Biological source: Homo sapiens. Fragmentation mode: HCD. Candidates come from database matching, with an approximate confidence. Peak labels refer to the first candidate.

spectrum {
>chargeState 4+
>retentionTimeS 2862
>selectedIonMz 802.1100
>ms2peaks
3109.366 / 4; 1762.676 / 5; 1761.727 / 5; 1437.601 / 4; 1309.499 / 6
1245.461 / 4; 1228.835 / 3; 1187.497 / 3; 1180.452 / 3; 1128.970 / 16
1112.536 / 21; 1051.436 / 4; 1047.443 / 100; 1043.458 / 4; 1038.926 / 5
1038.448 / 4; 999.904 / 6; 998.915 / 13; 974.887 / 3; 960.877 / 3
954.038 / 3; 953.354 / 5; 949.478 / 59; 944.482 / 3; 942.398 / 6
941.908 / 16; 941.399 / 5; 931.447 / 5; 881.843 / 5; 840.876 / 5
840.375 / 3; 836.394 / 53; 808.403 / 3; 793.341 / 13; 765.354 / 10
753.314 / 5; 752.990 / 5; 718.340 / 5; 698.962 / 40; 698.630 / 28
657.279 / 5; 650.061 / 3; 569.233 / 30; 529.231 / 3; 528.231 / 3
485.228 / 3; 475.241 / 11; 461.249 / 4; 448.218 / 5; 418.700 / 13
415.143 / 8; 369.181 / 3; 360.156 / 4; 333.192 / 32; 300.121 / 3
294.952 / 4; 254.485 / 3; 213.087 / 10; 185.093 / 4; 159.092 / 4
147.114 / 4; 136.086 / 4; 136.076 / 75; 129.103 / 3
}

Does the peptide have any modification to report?
No, none.

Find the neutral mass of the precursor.
Using (m/z − 1.00728) × 4, the mass is 3204.411 Da.

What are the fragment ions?
147.114: y1 +K
333.192: y2 +W
448.218: y3 +D
793.341: y6 +SEE
1051.436: y8 +EE
1180.452: y9 +E
1309.499: y10 +E
1437.601: y11 +K
840.375: y13++ +LE
941.399: y15++ +SD
998.915: y16++ +D
1047.443: y17++ +P
698.630: y17+++
1128.970: y18++ +Y
752.990: y18+++
569.233: b5
765.354: b7 +PV
836.394: b8 +A
418.700: b8++
949.478: b9 +L
475.241: b9++
1112.536: b10 +Y
129.103: y1-H2O
1038.448: y17-H2O++
1038.926: y17-NH3++
808.403: a8
185.093: int. PD-CO
213.087: int. PD
300.121: int. PDS
528.231: int. PDSDL
136.076: Y immonium
159.092: W immonium
698.962: y17+++ 13C
840.876: y13++ 13C

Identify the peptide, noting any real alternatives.
DTNHTPVALYPDSDLEKEEEESEEDWK [99%]

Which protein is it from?
NF-kappa-B inhibitor beta (NFKBIB, Q15653), residues 171 to 197.

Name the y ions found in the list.
y1, y2, y3, y6, y8, y9, y10, y11, y13, y15, y16, y17 and y18.

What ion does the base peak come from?
m/z 1047.443 represents y17++, namely the last 17 residues (PDSDLEKEEEESEEDWK), charge 2+.

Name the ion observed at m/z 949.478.
m/z 949.478 represents b9, namely the first 9 residues (DTNHTPVAL), charge 1+.